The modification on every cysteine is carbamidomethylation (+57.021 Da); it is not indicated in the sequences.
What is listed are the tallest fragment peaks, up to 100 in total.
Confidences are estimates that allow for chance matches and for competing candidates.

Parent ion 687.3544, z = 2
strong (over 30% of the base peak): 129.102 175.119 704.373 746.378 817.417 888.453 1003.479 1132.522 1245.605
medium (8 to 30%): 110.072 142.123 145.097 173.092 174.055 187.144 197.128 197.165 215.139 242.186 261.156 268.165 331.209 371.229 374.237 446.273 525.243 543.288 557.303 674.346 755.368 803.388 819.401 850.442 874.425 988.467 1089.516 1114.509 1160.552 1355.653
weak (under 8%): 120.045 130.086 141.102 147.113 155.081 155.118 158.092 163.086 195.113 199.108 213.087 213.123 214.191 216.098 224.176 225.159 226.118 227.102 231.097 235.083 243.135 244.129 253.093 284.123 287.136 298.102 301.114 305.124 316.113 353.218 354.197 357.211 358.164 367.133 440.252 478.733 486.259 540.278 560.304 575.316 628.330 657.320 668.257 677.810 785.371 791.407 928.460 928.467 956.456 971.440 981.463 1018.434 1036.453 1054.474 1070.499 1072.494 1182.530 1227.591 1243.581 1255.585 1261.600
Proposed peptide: KLEDAAGNEASLR, 99%
Molecular formula: C56H96N18O22
Monoisotopic mass: 1372.6947 Da
Precursor error: -0.3 ppm
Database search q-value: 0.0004
Precursor neutral mass: 1372.694 Da
Fragment annotation: 175.119 y(1), 446.273 y(4), 575.316 y(5), 746.378 y(7), 817.417 y(8), 888.453 y(9), 1003.479 y(10), 1132.522 y(11), 1245.605 y(12), 242.186 b(2), 371.229 b(3), 486.259 b(4), 628.330 b(6), 158.092 y(1)-17, 1114.509 y(11)-18, 1227.591 y(12)-18, 224.176 b(2)-18, 225.159 b(2)-17, 353.218 b(3)-18, 981.463 b(10)-18, 214.191 a(2), 298.102 int EDA-18, 301.114 int GNE, 316.113 int EDA

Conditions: Organisms in this study: Spodoptera frugiperda and Trichoplusia ni. Experimental condition: strain: Sf21; material: cells; extract: tryptic peptides, high pH reversed-phase prefractionated; method: MaxQuant Andromeda peak list, HCD FTMS. Peptides were produced with trypsin as the protease. Fragment peaks have been charge-reduced to 1+ wherever their charge could be determined.